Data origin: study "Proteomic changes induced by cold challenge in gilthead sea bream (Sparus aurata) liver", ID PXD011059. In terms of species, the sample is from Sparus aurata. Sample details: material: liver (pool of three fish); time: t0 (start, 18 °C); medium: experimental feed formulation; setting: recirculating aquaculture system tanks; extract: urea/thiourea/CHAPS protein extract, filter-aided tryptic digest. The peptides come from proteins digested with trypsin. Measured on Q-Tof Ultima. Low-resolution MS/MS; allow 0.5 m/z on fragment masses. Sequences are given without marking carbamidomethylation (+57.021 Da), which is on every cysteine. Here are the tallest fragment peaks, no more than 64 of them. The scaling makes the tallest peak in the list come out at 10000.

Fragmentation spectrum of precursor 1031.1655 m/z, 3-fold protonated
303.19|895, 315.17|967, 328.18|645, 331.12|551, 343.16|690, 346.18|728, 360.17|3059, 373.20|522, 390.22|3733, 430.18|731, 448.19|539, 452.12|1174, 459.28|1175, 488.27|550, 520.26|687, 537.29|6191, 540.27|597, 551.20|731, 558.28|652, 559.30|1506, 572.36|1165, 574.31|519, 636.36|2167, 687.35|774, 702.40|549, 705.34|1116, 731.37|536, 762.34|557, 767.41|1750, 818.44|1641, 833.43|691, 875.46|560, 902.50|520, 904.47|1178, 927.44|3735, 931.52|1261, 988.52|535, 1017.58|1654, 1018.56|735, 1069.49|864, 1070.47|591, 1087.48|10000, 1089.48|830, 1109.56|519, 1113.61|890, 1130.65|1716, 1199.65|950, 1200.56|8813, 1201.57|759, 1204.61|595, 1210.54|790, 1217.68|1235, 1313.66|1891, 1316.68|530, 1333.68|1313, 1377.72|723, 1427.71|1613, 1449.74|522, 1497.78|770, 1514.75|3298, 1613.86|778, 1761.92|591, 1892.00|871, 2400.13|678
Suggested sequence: AKPFDPTFLLSCTVSNIICCMVFSQR
Probability correct: 99%
Competing matches: -
Mods: only the fixed ones
Calculated monoisotopic mass: 3090.4799 Da
Precursor error: -1.7 ppm
Explained intensity: 67%
Cleavages seen: 18 of 25
Order taken from the database: A1-D5, P6-F8, Q25-R26
Ion assignments:
303.19  y2
373.20  y3-NH3
390.22  y3
520.26  y4-NH3
537.29  y4
559.30  b5
636.36  y5
767.41  y6
904.47  b8
927.44  y7
1017.58  b9
1018.56  b9 isotope
1069.49  y8-H2O
1087.48  y8
1113.61  b10-NH3
1130.65  b10
1199.65  b11-H2O
1200.56  y9
1201.57  y9 isotope
1217.68  b11
1313.66  y10
1377.72  b12
1427.71  y11
1497.78  y12-NH3
1514.75  y12
1613.86  y13
1761.92  b16-NH3
1892.00  b17